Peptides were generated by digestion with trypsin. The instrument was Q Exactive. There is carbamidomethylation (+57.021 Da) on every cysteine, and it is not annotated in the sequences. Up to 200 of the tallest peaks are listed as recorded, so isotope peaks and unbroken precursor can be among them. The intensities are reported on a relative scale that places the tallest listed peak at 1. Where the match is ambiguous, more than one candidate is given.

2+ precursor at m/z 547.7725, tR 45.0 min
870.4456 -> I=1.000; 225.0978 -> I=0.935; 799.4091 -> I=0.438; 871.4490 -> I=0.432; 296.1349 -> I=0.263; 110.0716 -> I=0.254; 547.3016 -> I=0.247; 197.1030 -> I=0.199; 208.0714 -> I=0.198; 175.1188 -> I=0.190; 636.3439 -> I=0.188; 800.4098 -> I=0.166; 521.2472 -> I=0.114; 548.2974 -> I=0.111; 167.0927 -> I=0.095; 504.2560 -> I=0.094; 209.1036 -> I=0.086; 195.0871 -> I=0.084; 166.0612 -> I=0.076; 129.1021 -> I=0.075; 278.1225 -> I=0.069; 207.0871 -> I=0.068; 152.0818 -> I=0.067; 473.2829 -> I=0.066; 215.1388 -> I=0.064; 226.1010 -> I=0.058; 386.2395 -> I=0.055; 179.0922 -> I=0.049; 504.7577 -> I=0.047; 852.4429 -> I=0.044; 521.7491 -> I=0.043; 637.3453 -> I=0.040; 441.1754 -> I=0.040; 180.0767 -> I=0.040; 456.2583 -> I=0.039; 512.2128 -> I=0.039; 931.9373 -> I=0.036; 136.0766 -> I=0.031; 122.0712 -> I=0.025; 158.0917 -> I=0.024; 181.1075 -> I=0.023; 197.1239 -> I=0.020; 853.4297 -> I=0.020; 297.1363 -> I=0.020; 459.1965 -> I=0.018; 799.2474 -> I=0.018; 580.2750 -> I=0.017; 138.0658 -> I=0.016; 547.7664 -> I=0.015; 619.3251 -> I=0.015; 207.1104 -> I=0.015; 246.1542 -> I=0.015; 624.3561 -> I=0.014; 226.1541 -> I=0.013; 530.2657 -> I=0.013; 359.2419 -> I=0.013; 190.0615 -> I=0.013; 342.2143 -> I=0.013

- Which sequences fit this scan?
  SHSFYNLAR
Confidence in the match: 99%
Close rivals: none

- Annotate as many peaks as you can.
  y7 870.4456 | b2 225.0978 | y7 isotope 871.4490 | immonium H 110.0716 | a2 197.1030 | y1 175.1188 | y5 636.3439 | y8++ 504.2560 | b2-H2O 207.0871 | y4 473.2829 | b2 isotope 226.1010 | y8++ isotope 504.7577 | y7-H2O 852.4429 | y5 isotope 637.3453 | y4-NH3 456.2583 | int SFYN 512.2128 | immonium Y 136.0766 | y1-NH3 158.0917 | b4 459.1965 | y5-NH3 619.3251 | y2 246.1542 | y3 359.2419 | y3-NH3 342.2143

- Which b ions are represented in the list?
  b2 and b4.

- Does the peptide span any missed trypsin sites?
  Zero.

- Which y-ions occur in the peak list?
  y1, y2, y3, y4, y5, y7 and y8.